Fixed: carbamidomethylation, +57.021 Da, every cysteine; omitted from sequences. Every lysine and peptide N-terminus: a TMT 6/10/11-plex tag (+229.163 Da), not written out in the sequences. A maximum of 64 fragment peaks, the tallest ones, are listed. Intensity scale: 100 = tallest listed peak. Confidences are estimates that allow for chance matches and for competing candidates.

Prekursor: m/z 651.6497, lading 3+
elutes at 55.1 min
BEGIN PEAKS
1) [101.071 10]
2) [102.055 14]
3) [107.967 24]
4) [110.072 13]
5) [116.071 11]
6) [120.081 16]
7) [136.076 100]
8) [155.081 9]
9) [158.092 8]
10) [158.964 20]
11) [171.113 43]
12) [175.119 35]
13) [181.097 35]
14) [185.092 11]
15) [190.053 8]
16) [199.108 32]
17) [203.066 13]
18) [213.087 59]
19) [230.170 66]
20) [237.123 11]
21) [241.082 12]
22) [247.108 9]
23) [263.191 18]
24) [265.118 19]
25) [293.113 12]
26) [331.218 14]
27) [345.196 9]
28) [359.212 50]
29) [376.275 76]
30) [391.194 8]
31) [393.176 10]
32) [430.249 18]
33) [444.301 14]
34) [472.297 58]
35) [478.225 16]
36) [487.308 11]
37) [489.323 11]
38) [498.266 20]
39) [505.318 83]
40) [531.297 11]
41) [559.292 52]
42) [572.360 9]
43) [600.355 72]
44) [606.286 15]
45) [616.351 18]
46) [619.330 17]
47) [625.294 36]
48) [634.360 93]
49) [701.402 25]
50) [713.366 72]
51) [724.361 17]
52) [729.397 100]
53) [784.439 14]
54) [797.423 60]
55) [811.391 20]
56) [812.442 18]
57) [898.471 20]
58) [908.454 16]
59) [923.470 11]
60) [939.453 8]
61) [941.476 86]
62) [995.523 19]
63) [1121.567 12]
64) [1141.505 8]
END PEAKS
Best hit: AEEPGVSDQSVFSSER
P(correct): 98%
Next best: none close
Modified residues: only the fixed ones
Calculated mass: 1951.9326 Da
Bond coverage: 11 of 15
Protein match: Lamina-associated polypeptide 2, isoforms alpha/zeta (Tmpo, Q61033)
Location: 340-355
Measured neutral mass: 1951.927 Da
Stretches of unproven order: A1-E2, P4-G5, S7-D8, S14-E15
Fragment assignments:
- 101.071: imm. Q
- 102.055: imm. E
- 120.081: imm. F
- 158.092: y1-17
- 175.119: y1
- 230.170: cleaved tag
- 391.194: y3
- 430.249: b2
- 478.225: y4
- 531.297: a3
- 559.292: b3
- 625.294: y5
- 713.366: b5
- 724.361: y6
- 784.439: a6
- 811.391: y7
- 812.442: b6
- 939.453: y8
- 1141.505: y10

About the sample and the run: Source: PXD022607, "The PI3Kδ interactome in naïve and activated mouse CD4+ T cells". Organism of origin: Mus musculus. Recorded for this sample: material: CD4+ T cell blasts; extract: streptavidin affinity purification; mixed: p110δ-AviTag vs control pull-down, unstimulated vs TCR-stimulated. Proteins were cut into peptides with trypsin. Setup: Q Exactive Plus, HCD.